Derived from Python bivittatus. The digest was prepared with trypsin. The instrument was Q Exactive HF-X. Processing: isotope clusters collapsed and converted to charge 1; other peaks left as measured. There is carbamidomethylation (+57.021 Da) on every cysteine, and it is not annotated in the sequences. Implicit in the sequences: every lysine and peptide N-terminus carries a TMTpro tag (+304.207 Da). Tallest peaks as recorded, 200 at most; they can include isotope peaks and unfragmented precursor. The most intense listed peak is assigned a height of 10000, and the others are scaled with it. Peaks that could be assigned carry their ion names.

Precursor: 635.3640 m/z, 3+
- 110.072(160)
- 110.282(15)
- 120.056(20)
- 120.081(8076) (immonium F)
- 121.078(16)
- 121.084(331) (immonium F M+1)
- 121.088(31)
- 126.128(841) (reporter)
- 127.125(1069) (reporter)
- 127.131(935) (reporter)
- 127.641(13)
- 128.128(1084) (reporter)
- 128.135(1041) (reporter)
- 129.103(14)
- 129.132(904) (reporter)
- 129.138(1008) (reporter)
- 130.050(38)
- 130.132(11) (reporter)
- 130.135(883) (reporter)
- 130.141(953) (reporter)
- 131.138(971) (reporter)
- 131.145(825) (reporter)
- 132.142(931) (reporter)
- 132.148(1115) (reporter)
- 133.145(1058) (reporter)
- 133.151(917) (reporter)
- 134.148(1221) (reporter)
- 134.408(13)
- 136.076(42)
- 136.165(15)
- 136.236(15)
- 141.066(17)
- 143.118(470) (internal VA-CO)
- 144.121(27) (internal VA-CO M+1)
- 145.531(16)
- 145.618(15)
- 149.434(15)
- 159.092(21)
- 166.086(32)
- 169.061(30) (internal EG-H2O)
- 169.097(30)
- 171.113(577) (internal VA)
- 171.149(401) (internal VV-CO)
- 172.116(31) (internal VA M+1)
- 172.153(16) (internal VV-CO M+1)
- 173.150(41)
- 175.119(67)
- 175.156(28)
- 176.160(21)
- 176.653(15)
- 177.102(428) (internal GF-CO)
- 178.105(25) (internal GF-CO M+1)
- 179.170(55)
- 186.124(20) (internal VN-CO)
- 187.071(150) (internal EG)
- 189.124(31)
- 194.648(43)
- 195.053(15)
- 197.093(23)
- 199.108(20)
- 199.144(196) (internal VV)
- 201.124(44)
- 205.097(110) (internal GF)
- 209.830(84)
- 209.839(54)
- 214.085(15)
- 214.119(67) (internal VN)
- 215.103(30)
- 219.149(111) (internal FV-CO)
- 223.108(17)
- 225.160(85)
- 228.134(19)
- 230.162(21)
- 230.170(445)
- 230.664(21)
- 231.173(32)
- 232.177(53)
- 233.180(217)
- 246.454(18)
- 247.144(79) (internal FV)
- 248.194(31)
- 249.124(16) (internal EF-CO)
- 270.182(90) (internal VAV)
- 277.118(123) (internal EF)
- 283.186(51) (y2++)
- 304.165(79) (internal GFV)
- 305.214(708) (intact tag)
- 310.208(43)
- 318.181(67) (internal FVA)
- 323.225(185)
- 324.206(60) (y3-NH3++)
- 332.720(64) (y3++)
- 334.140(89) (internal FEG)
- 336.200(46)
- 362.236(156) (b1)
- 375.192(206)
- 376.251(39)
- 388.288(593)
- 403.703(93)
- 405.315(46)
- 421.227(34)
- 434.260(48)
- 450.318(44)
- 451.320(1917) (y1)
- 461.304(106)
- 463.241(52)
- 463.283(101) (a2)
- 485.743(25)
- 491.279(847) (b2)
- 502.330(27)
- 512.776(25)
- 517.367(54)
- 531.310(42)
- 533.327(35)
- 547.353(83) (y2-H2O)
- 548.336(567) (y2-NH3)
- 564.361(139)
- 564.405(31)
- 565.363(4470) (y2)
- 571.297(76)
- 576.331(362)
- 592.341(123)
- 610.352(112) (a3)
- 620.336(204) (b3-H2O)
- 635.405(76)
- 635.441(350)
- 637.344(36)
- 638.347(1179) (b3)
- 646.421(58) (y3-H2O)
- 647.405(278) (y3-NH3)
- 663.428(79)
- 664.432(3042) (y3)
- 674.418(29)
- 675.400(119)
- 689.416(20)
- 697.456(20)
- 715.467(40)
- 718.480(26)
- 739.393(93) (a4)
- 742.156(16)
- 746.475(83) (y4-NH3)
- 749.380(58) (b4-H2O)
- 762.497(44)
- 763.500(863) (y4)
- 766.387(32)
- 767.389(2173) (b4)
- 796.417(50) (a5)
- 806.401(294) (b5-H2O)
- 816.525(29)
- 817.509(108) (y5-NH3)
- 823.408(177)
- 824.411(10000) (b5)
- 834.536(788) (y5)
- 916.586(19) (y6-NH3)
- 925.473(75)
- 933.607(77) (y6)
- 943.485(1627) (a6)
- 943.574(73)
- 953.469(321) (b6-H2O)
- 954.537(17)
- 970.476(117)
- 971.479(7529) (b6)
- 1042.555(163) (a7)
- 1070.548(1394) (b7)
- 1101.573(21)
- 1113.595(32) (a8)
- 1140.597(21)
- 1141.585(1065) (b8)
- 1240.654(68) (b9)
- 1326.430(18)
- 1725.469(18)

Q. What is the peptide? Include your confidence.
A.
1) GEFEGFVAVVNK	high

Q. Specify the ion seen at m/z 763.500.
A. The ion y4 accounts for m/z 763.500: the last 4 residues (VVNK), charge 1+.